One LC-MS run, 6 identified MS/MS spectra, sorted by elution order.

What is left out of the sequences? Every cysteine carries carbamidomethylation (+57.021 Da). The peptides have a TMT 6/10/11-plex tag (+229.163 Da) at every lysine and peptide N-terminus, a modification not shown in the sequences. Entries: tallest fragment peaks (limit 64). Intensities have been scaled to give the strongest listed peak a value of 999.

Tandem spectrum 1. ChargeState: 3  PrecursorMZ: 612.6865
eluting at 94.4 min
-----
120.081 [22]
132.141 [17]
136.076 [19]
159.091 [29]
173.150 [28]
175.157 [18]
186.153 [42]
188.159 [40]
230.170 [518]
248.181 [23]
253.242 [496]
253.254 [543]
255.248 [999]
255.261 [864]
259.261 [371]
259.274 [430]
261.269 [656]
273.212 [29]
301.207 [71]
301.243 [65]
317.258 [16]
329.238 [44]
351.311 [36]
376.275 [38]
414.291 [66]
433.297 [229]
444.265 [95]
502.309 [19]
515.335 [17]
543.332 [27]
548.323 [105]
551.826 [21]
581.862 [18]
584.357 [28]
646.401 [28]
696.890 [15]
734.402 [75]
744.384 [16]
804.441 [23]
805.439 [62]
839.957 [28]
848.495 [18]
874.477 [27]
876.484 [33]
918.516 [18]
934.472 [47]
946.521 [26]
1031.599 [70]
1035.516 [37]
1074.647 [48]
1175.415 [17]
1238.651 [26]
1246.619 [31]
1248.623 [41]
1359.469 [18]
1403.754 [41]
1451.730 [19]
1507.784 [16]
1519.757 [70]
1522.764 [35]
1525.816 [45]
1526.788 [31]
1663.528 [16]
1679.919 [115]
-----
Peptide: VDKTEAWDGK (prob. 90%)
Mods: only the fixed ones; Error: -1.1 ppm; Intensity explained: 19%; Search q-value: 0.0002; Source protein: protein disulfide-isomerase (MGAL_10B043772, A0A8B6FXU3)
Fragment assignments:
376.275 → y1
433.297 → y2
548.323 → y3
734.402 → y4
805.439 → y5
934.472 → y6
696.890 → y8²⁺
329.238 → b1
444.265 → b2
551.826 → b6²⁺
1403.754 → b8
301.243 → a1
159.091 → Imm-W
230.170 → intact tag

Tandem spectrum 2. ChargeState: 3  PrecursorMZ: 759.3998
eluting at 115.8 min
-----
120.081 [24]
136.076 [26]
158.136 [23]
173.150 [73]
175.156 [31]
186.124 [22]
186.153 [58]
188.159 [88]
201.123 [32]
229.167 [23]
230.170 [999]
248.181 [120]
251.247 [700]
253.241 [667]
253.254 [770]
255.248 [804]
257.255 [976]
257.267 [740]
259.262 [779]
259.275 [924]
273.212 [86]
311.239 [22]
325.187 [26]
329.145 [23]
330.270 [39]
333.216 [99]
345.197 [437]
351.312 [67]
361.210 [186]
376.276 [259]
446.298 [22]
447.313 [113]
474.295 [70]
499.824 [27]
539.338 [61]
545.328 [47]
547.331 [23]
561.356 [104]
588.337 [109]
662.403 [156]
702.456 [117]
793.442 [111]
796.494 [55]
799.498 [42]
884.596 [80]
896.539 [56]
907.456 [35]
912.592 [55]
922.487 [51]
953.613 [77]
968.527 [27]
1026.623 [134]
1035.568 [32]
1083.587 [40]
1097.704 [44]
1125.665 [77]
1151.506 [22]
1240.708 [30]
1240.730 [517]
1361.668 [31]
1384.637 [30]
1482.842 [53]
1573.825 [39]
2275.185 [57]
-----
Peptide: MINFGDEDGDGKYK (prob. 90%)
Mods: only the fixed ones; Error: +0.5 ppm; Intensity explained: 18%; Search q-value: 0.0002; Source protein: Uncharacterized protein (MGAL_10B019303, A0A8B6C9C6)
Fragment assignments:
376.276 → y1
539.338 → y2
953.613 → y4
1125.665 → y6
361.210 → b1
474.295 → b2
588.337 → b3
907.456 → b6
333.216 → a1
446.298 → a2
120.081 → Imm-F
136.076 → Imm-Y
230.170 → intact tag

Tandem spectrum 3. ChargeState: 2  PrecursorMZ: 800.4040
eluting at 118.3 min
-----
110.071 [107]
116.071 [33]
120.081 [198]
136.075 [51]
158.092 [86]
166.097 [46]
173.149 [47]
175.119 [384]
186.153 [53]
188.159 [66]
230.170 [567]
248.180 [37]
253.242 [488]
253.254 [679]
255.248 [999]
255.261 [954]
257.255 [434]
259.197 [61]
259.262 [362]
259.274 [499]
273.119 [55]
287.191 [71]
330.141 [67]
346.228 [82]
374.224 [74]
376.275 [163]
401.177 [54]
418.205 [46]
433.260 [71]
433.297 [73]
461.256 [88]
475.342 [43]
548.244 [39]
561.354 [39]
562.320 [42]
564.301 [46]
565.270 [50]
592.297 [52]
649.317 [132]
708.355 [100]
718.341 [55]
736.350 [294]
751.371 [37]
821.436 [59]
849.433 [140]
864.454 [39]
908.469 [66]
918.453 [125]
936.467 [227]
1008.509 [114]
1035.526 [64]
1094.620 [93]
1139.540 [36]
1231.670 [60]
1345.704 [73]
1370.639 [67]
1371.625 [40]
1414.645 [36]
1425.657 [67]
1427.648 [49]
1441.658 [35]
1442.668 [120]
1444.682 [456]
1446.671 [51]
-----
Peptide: GSSMGSLSVFAGDR (prob. 99%)
Mods: only the fixed ones; Error: +0.6 ppm; Intensity explained: 36%; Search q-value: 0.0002; Source protein: Uncharacterized protein (MGAL_10B009191, A0A8B6F247)
Fragment assignments:
175.119 → y1
418.205 → y4
565.270 → y5
751.371 → y7
864.454 → y8
1008.509 → y10
1139.540 → y11
287.191 → b1
374.224 → b2
461.256 → b3
592.297 → b4
649.317 → b5
736.350 → b6
849.433 → b7
936.467 → b8
1035.526 → b9
158.092 → y1-NH3
273.119 → y2-NH3
330.141 → y3-NH3
401.177 → y4-NH3
548.244 → y5-NH3
718.341 → b6-H2O
918.453 → b8-H2O
259.197 → a1
346.228 → a2
433.260 → a3
564.301 → a4
708.355 → a6
821.436 → a7
908.469 → a8
120.081 → Imm-F
230.170 → intact tag

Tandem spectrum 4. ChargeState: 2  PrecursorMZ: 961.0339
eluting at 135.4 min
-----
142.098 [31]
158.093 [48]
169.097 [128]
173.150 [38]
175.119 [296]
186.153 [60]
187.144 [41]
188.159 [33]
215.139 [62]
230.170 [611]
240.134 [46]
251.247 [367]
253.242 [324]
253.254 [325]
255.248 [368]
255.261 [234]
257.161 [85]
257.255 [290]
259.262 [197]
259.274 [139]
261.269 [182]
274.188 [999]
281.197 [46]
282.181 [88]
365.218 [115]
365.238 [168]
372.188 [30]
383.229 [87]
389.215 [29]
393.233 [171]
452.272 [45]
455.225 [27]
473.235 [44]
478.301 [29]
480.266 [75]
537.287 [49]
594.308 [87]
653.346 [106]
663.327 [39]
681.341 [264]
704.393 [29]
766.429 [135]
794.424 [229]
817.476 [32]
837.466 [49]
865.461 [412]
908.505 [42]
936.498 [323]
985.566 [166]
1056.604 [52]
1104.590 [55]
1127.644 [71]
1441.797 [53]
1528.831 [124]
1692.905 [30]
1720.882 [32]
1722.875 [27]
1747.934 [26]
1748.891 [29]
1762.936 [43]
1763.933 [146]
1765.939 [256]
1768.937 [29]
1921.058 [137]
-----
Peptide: YSGGSLAAPALTITDVR (prob. 99%)
Mods: only the fixed ones; Error: +0.7 ppm; Intensity explained: 62%; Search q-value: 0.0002; Source protein: Obscurin-RhoGEF (MGAL_10B050380, A0A8B6D3Z8)
Fragment assignments:
175.119 → y1
274.188 → y2
389.215 → y3
704.393 → y6
817.476 → y7
985.566 → y9
1056.604 → y10
1127.644 → y11
1441.797 → y15
1528.831 → y16
393.233 → b1
480.266 → b2
537.287 → b3
594.308 → b4
681.341 → b5
794.424 → b6
865.461 → b7
936.498 → b8
1104.590 → b10
158.093 → y1-NH3
257.161 → y2-NH3
372.188 → y3-NH3
473.235 → y4-NH3
663.327 → b5-H2O
365.238 → a1
452.272 → a2
653.346 → a5
766.429 → a6
837.466 → a7
908.505 → a8
1921.058 → p
169.097 → internal-AP
187.144 → internal-LT-CO
215.139 → internal-LT
240.134 → internal-AAP
282.181 → internal-PAL
383.229 → internal-PALT
230.170 → intact tag

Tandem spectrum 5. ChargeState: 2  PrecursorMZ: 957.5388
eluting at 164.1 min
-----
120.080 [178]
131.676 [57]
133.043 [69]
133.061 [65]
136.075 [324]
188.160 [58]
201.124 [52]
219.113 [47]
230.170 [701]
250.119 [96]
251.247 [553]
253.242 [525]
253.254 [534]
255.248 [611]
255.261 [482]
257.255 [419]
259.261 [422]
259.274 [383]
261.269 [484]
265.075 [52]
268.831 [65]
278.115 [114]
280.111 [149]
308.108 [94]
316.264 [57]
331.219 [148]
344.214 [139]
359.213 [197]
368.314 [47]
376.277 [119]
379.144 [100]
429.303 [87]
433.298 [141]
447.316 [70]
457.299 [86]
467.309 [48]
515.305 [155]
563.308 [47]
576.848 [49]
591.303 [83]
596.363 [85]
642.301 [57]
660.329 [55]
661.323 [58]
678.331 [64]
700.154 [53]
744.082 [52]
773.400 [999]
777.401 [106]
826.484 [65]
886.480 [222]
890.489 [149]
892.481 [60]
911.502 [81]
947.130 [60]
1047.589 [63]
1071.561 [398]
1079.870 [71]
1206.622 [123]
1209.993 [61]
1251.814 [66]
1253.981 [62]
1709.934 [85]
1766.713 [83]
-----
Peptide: EMTSVLISDLYGK (prob. 90%)
Mods: only the fixed ones; Error: +2.4 ppm; Intensity explained: 20%; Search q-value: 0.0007; Source protein: Programmed cell death protein 4 (MGAL_10B022127, A0A8B6GZ77)
Fragment assignments:
376.277 → y1
433.298 → y2
596.363 → y3
911.502 → y6
359.213 → b1
591.303 → b3
678.331 → b4
777.401 → b5
890.489 → b6
660.329 → b4-H2O
331.219 → a1
563.308 → a3
136.075 → Imm-Y
230.170 → intact tag

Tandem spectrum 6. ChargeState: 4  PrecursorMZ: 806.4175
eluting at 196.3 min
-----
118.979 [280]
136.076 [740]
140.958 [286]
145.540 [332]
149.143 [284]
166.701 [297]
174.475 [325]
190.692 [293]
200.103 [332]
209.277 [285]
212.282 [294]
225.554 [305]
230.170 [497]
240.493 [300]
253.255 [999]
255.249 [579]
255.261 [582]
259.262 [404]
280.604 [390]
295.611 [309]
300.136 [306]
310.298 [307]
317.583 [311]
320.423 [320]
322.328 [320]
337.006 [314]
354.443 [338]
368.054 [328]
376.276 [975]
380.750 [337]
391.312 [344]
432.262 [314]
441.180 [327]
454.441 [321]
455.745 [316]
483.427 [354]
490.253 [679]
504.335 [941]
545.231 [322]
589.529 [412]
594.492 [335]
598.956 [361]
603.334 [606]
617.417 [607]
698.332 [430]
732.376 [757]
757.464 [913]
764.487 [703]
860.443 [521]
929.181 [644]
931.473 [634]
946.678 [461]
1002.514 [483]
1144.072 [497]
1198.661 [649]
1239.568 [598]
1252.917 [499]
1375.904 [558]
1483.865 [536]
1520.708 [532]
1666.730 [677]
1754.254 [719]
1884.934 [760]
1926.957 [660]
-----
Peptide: EMIEQAAQQVAQDNTELACVFIQK (prob. 90%)
Mods: only the fixed ones; Error: -1.8 ppm; Intensity explained: 24%; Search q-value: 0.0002
Fragment assignments:
376.276 → y1
504.335 → y2
617.417 → y3
764.487 → y4
490.253 → b2
603.334 → b3
732.376 → b4
860.443 → b5
931.473 → b6
1002.514 → b7
230.170 → intact tag

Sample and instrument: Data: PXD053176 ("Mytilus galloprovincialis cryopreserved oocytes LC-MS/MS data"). The origin of the sample is Mytilus galloprovincialis. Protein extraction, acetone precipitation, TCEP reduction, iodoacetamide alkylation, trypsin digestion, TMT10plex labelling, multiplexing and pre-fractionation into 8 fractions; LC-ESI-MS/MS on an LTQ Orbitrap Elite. Sample conditions: material: oocytes; multiplexed conditions: seawater control, DMSO 1.5 M, ethylene glycol 1.5 M, each cryoprotectant with flash freezing or monitored slow freezing; fraction: 5. enzyme=trypsin. The instrument was LTQ Orbitrap Elite.